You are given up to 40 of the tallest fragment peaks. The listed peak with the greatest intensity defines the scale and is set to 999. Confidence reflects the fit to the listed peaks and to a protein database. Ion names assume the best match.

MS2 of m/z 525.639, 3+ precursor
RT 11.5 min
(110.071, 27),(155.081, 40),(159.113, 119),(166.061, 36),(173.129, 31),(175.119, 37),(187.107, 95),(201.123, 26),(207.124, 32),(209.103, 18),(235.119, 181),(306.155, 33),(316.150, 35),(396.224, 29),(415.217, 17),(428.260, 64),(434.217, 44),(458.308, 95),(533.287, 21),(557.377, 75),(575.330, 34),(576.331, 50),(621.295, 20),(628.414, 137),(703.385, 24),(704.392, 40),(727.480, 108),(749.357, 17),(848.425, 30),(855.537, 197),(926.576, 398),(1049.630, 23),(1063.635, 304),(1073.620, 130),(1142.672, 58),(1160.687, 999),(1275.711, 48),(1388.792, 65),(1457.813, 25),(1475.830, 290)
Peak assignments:
mz,ion
175.119,y(1)+
458.308,y(4)+
557.377,y(5)+
628.414,y(6)+
727.480,y(7)+
855.537,y(8)+
926.576,y(9)+
1063.635,y(10)+
1160.687,y(11)+
1275.711,y(12)+
1388.792,y(13)+
1475.830,y(14)+
187.107,b(2)+
415.217,b(4)+
848.425,b(8)+
1457.813,y(14)-H2O+
159.113,a(2)+
173.129,internal SL-CO
201.123,internal SL
207.124,internal PH-CO
209.103,internal HA
235.119,internal PH
306.155,internal PHA
316.150,internal SLD
110.071,imm(H)
Ranking:
- VSLDPHAQVAVGILR, 99%
Elemental formula: C70H119N21O20; Calculated monoisotopic mass: 1573.8940 Da; Share of listed intensity explained: 84%; Bonds covered: 12 of 14; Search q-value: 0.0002; Observed mass: 1573.895 Da; Order not fixed by the main ion series: G12-L14

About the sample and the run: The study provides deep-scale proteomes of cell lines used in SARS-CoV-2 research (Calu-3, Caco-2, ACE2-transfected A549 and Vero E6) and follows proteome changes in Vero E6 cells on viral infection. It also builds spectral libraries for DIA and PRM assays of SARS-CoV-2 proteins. Proteolytic enzyme: trypsin. For these measurements the instrument was Orbitrap Fusion Lumos.